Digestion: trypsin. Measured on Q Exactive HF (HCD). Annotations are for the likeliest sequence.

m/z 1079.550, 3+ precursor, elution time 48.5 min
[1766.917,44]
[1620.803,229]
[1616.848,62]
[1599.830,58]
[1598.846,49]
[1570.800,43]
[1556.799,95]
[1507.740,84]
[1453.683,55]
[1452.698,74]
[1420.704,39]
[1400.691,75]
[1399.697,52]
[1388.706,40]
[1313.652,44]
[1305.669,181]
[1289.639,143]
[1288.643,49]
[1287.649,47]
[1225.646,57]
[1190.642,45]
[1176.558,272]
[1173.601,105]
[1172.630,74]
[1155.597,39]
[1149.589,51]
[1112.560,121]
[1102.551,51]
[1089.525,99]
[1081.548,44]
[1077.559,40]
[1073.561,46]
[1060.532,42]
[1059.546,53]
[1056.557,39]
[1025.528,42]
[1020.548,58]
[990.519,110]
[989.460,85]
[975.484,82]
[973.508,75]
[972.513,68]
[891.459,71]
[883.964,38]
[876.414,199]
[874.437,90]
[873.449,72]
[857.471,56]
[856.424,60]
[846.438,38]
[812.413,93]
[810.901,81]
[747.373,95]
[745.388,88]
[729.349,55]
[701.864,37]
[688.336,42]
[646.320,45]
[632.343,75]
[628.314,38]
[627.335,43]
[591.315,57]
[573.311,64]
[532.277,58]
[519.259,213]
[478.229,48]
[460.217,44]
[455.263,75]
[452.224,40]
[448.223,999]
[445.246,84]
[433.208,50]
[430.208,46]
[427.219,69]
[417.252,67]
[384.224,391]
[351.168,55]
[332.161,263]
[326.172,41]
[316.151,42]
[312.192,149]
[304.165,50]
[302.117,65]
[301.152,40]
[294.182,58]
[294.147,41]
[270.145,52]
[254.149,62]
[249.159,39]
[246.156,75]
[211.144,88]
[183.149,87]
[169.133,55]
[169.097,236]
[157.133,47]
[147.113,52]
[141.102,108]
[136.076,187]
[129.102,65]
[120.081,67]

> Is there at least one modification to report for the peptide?
Affirmative: oxidation on M30.

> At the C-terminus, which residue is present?
Lysine [K].

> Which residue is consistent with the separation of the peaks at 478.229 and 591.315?
Between the peaks lies a gap of 113.086, matching leucine or isoleucine (L/I), for which the residue mass is 113.084.

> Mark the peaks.
147.113: y1
294.147: y2
351.168: y3
448.223: y4
519.259: y5
632.343: y6
747.373: y7
876.414: y8
975.484: y9
1089.525: y10
1176.558: y11
1289.639: y12
1452.698: y13
1620.803: y15
810.901: y15(2+)
1173.601: y22(2+)
478.229: b5
591.315: b6
891.459: b9
990.519: b10
1077.559: b11
1190.642: b12
1305.669: b13
1616.848: b16
129.102: y1-H2O
384.224: y4-CH4SO
430.208: y4-H2O
455.263: y5-CH4SO
812.413: y8-CH4SO
1025.528: y10-CH4SO
1112.560: y11-CH4SO
1225.646: y12-CH4SO
1388.706: y13-CH4SO
1556.799: y15-CH4SO
460.217: b5-H2O
688.336: b7-NH3
873.449: b9-H2O
874.437: b9-NH3
972.513: b10-H2O
973.508: b10-NH3
1059.546: b11-H2O
1060.532: b11-NH3
1172.630: b12-H2O
1287.649: b13-H2O
1288.643: b13-NH3
1598.846: b16-H2O
1599.830: b16-NH3
1766.917: b18-H2O
141.102: int. PA-CO
169.097: int. PA
183.149: int. PL-CO
211.144: int. PL
270.145: int. TPA
294.182: int. PLT-H2O
301.152: int. NSV
302.117: int. PGM(ox)
312.192: int. PLT
316.151: int. SID
326.172: int. IDP
332.161: int. PAY
427.219: int. DPLT
433.208: int. TPAY
445.246: int. PAYI
532.277: int. PAYIS
646.320: int. PAYISN
136.076: imm. Y

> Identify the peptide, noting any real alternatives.
GYGSLLNSVVSIDPLTPAYISNVEDLAPGM(ox)K (almost certain)

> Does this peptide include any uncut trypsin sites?
None present.

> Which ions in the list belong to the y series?
y1, y2, y3, y4, y5, y6, y7, y8, y9, y10, y11, y12, y13, y15 and y22.

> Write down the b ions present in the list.
b5, b6, b9, b10, b11, b12, b13 and b16.

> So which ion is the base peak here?
The peak at m/z 448.223 is assigned to y4, which represents the last 4 residues (PGMK), charge 1+.